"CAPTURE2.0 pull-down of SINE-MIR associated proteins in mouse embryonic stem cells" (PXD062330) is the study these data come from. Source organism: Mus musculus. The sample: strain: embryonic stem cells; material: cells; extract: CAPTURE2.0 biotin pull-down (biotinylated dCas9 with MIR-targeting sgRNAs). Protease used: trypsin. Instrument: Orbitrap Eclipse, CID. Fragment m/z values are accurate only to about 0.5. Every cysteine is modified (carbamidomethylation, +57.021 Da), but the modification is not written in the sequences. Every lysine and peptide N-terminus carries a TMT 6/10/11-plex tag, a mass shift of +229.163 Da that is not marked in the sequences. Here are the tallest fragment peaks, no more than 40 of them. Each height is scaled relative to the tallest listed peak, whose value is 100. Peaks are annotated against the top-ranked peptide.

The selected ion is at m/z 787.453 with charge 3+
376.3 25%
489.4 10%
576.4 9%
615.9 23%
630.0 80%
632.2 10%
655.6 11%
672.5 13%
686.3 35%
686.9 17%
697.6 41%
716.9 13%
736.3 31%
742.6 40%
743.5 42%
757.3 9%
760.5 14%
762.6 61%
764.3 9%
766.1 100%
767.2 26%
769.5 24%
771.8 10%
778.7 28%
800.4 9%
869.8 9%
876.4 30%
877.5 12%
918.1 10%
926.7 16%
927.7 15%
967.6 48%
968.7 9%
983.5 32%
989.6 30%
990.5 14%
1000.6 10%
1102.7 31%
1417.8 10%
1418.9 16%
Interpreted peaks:
376.3: y1 +K
762.6: y5
876.4: y6 +N
989.6: y7 +I
1102.7: y8 +I
697.6: y11^2 +PGH
655.6: b4
967.6: b7 +SPQ
630.0: b10^2 +PGH
686.3: b11^2 +I
800.4: b13^2 +IN
489.4: y2-H2O
576.4: y3-H2O
1000.6: y17-H2O^2
742.6: b5 or b12^2
877.5: y6 iso1
968.7: b7 iso1
990.5: y7 iso1
Call: IALQSPQPGHIINPASMK (99%)
Mods: only the fixed ones; Theoretical neutral mass: 2359.3452 Da; Intensity explained: 51%; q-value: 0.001; Order not fixed by the main ion series: I1-Q4, S5-Q7, P8-H10, P14-M17